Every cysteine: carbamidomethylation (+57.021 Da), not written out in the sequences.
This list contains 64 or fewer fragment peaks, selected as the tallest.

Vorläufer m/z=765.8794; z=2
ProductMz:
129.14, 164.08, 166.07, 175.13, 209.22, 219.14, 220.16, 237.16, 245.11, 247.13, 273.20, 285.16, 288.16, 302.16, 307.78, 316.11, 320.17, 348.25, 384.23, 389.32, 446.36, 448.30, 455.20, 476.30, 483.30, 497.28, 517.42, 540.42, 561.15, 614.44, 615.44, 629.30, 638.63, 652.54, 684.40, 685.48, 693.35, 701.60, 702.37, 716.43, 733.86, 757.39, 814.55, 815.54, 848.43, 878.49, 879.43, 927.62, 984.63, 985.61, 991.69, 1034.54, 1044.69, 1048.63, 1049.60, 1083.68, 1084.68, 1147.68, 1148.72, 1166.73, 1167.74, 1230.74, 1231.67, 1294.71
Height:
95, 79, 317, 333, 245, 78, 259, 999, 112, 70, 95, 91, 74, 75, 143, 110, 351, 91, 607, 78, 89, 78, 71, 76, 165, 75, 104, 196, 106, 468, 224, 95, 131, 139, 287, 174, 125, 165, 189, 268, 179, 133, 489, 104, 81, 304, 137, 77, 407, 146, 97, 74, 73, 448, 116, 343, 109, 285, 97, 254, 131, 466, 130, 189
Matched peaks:
175.13 → y1
693.35 → y7
878.49 → y10
991.69 → y11
1048.63 → y12
1147.68 → y13
1294.71 → y14
716.43 → y15^2+
237.16 → b2
384.23 → b3
483.30 → b4
540.42 → b5
448.30 → b10^2+
219.14 → b2-H2O
220.16 → b2-NH3
209.22 → a2
455.20 → a4
879.43 → y10 13C
1049.60 → y12 13C
1148.72 → y13 13C
Proposed sequence: VHM[Oxidation]VGIGGAGM[Oxidation]SGVAR (99%)
Mods: oxidation on M3 and oxidation on M11
Monoisotopic mass: 1529.7443 Da
Precursor mass error: -0.0 ppm
Share of listed intensity explained: 41%
Bonds covered: 9 of 15
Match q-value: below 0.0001
Protein match: UDP-N-acetylmuramate--L-alanine ligase (murC, A0R015)
Taxon: Mycolicibacterium smegmatis
Neutral mass: 1529.744 Da
Stretches of unproven order: G7-A9, M11-A15

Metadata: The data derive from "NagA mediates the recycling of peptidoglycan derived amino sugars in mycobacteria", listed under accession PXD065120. Organism: Mycolicibacterium smegmatis. Conditions of this sample: material: whole cells; medium: Middlebrook 7H9; time: mid-exponential phase (OD600 0.8); genotype: wild type. The proteins had been digested by trypsin. Acquisition was done on Orbitrap Fusion. Low-resolution MS/MS; allow 0.5 m/z on fragment masses.